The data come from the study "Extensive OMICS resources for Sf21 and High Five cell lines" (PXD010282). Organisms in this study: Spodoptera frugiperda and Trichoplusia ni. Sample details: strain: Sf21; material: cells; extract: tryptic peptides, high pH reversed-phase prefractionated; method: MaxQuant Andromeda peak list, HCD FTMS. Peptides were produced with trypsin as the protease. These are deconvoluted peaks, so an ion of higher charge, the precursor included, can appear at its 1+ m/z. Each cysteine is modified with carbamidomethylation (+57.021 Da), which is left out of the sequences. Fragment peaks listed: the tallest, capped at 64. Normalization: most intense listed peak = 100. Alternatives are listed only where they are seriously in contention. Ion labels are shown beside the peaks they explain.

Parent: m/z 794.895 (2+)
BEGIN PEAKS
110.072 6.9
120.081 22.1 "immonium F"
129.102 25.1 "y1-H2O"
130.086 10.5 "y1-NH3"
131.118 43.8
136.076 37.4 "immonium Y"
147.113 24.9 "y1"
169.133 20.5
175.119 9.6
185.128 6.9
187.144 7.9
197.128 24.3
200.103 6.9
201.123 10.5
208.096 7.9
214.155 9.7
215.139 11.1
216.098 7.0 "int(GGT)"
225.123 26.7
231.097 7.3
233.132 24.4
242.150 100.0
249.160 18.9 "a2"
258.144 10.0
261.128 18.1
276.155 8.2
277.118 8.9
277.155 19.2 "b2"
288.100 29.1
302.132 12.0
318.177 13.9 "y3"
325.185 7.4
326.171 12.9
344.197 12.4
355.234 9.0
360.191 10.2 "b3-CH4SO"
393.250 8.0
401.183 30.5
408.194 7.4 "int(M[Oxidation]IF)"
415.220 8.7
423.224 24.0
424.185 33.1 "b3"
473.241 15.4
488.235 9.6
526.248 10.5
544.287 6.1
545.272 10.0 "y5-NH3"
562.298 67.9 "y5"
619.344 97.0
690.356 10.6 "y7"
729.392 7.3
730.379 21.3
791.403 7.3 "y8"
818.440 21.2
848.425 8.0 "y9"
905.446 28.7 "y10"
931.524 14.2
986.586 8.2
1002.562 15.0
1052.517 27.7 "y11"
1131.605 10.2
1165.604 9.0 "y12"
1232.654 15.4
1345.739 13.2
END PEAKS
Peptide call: YLM[Oxidation]IFGGTGAPFGNK
Confidence in the match: 99%
Lower-ranked matches: none close
Modified residues: oxidation on M3
Molecular formula: C74H109N17O20S
Explained intensity: 34%
Backbone bonds with an ion: 10 of 14
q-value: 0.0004
Order not fixed by the main ion series: Y1-L2, G9-A10, P11-F12, G13-N14